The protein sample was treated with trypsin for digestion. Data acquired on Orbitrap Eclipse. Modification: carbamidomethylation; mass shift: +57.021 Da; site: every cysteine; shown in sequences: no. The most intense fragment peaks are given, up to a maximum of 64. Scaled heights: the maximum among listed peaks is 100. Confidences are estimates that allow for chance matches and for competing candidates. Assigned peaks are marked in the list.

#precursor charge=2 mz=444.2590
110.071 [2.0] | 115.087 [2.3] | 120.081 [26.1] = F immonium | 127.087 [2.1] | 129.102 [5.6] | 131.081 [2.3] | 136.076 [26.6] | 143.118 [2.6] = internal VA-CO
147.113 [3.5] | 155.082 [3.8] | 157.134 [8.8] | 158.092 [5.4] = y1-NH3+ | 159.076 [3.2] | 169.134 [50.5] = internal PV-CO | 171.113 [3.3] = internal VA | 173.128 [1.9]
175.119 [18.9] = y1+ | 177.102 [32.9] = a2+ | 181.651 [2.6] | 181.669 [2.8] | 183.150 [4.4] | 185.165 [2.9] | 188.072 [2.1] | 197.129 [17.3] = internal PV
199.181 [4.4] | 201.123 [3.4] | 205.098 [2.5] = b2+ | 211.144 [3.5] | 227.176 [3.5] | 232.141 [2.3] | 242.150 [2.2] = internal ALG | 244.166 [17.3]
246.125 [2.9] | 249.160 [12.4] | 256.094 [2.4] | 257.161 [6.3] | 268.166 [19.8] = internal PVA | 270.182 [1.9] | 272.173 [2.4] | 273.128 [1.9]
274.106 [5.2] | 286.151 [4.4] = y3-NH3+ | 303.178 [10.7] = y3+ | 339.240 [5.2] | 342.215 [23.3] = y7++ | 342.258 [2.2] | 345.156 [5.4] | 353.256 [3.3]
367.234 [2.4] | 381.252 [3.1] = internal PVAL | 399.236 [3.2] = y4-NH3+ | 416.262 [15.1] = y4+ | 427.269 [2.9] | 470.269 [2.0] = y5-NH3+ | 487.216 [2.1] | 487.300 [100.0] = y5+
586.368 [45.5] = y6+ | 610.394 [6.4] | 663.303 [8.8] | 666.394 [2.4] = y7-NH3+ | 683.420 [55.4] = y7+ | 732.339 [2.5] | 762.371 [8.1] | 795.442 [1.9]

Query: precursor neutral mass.
886.503 Da, which is the difference m/z − 1.00728 multiplied by 2.

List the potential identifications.
GFPVALGAR, probability 0.99

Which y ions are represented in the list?
y1, y3, y4, y5, y6 and y7.